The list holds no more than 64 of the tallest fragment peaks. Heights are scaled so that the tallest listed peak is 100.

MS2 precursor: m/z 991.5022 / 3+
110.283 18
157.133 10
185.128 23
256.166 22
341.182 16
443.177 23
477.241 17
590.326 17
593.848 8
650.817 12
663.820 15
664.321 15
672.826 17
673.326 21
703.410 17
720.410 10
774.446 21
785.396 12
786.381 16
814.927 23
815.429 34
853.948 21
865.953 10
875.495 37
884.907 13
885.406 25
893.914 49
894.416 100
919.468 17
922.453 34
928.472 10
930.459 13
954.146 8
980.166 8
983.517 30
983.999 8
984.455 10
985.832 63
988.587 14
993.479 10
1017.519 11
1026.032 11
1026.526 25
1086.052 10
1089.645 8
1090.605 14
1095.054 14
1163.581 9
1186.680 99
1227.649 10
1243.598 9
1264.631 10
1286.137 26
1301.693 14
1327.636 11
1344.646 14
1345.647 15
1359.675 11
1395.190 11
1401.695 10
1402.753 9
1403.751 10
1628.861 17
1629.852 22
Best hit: LAAFGSTHHPSHTPETDPTLTALISSGAR
Confidence: near certain
Mods: none | Elemental formula: C129H202N38O43 | Intensity explained: 71% | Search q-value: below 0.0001 | Protein: Citramalate synthase (Amuc_2039, B2UP78) | Residues: 71-99 | Order not shown by the fragments: L1-A2, F4-H8, P10-H12, P14-E15, T16-D17, P18-T19, S25-R29
Annotation:
157.133 a2
185.128 b2
256.166 b3
443.177 internal PETD
477.241 y5
590.326 y6
593.848 y12++
663.820 b13-H2O++
664.321 b13-H2O++ isotope
672.826 b13++
673.326 b13++ isotope
703.410 y7
774.446 y8
785.396 b8
814.927 y16++
815.429 y16++ isotope
875.495 y9
884.907 b17-H2O++
885.406 b17-H2O++ isotope
893.914 b17++
894.416 b17++ isotope
922.453 b9
985.832 p-NH3+++
988.587 y10
1017.519 y20-NH3++
1026.032 y20++
1026.526 y20++ isotope
1086.052 y21-NH3++
1186.680 y12
1243.598 b12
1344.646 b13
1345.647 b13 isotope
1402.753 y14
1403.751 y14 isotope
1628.861 y16
1629.852 y16 isotope

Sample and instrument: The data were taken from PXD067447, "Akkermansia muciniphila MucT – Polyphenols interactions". The sample was taken from Akkermansia muciniphila ATCC BAA-835. Sample conditions: strain: MucT (ATCC BAA-835); material: cells; medium: basal medium; treatment: vehicle control; time: 21 h. Proteins were subjected to digestion with trypsin. The fragmentation method was HCD, and the measurements were made on Orbitrap Exploris 480.